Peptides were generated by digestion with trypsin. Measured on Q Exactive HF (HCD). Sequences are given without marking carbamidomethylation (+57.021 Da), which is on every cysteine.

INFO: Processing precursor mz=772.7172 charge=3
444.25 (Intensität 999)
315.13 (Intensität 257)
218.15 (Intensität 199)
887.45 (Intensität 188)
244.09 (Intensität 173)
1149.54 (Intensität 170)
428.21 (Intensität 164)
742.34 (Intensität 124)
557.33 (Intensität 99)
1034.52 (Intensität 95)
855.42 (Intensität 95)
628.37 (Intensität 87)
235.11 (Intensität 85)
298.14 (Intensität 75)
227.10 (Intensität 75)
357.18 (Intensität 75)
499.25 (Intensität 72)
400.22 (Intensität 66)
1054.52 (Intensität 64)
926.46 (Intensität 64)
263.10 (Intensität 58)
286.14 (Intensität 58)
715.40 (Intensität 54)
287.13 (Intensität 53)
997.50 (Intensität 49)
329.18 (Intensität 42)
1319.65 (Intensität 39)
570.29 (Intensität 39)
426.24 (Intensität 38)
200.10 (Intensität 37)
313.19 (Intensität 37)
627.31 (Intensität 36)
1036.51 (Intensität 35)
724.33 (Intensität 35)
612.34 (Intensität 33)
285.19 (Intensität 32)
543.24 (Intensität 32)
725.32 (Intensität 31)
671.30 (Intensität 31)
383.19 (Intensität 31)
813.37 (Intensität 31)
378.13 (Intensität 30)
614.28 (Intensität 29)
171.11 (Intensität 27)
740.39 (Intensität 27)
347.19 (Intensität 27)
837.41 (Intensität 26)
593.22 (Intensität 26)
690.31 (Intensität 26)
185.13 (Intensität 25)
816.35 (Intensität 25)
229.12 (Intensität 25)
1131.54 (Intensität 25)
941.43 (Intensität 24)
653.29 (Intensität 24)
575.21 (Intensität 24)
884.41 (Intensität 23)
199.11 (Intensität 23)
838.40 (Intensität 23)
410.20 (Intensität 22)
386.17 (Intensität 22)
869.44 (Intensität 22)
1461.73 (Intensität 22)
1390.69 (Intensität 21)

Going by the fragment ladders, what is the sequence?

The precursor at m/z 772.7172 with charge 3+ has a neutral mass of 2315.130 Da.

Beginning at water plus a proton (19.018), read the y ions from the C-terminus:
y2 218.15: +199.13 = maybe A + K; order not shown
y3 347.19: +129.04 = E
y4 444.25: +97.06 = P
y5 557.33: +113.08 = L/I
y6 628.37: +71.04 = A
y7 715.40: +87.03 = S
y9 887.45: +172.05 = maybe D + G; order not shown
y10 1034.52: +147.07 = F
y11 1149.54: +115.02 = D
y13 1319.65: +170.11 = maybe A + V, or G + L/I; order not shown
y14 1390.69: +71.04 = A
y15 1461.73: +71.04 = A
Subtracting the last y ion from MH+: 854.41 = a stretch of undetermined residues

b ions read from the N-terminal end; the starting point is a proton (1.007):
b? 244.09: +243.08 = maybe D + Q, or E + N, or G + W; order not shown
b? 315.13: +71.04 = A
b? 428.21: +113.08 = L/I
b? 543.24: +115.03 = D
b? 671.30: +128.06 = Q
b? 742.34: +71.04 = A
b? 855.42: +113.08 = L/I
b? 926.46: +71.04 = A
b? 997.50: +71.04 = A
b? 1054.52: +57.02 = G

Across the two ladders, b 1054.52 to the complement of y 1149.54: 113.08 = L/I

Reading, N- to C-terminus: (243.08 Da)ALDQALAAGLDF(172.05 Da)SALPE(199.13 Da) (unresolved stretches are given as masses). L stands for leucine or isoleucine, which have the same mass.

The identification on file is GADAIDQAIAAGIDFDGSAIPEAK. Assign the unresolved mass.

243.08: GAD, 243.086 by calculation
172.05: DG, 172.048 by calculation
199.13: AK, 199.132 by calculation
Its calculated mass is 2315.128 Da, and the precursor gives 2315.130.

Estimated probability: 99%
Peaks accounted for: y4 (444.25); b4 (315.13); y2 (218.15); y9 (887.45); b3 (244.09); y11 (1149.54); b5 (428.21); b8 (742.34); y5 (557.33); y10 (1034.52); b9 (855.42); y6 (628.37); int. DF-CO (235.11); int. PEA (298.14); int. PE (227.10); int. IDQ (357.18); a5 (400.22); b12 (1054.52); b10 (926.46); int. DF (263.10); int. GID (286.14); y7 (715.40); a4 (287.13); b11 (997.50); y3-H2O (329.18); y13 (1319.65); y4-H2O (426.24); int. QA (200.10); int. QAI (313.19); b12-H2O (1036.51); b8-H2O (724.33); b6 (543.24); b7 (671.30); int. DFD (378.13); int. GI (171.11); y3 (347.19); b9-H2O (837.41); int. AI (185.13); int. ID (229.12); y11-H2O (1131.54); b7-H2O (653.29); int. PE-CO (199.11); b9-NH3 (838.40); b5-H2O (410.20); y9-H2O (869.44); y15 (1461.73); y14 (1390.69)